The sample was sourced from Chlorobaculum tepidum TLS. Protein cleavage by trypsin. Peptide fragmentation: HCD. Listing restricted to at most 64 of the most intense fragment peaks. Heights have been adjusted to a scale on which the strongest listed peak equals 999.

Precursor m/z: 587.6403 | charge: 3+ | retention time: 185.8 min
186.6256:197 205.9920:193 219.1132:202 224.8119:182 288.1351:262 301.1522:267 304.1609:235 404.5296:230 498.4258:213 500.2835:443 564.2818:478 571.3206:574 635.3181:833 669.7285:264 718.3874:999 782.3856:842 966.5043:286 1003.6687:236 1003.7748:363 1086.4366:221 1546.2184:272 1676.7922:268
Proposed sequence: GTFFLTQALFALM[Oxidation]ER (0.90)
Modified residues: oxidation on M13; Error: +1.3 ppm; Bonds covered: 5 of 14; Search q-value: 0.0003; Precursor neutral mass: 1759.899 Da; Order not shown by the fragments: G1-Q7, A8-L9, L12-M13, E14-R15
Annotation: [(718.3874, "y6-CH4SO"), (782.3856, "y6"), (635.3181, "y5"), (571.3206, "y5-CH4SO"), (564.2818, "y4"), (500.2835, "y4-CH4SO"), (966.5043, "y8"), (301.1522, "internal-TQA"), (288.1351, "b3-H2O"), (304.1609, "y2")]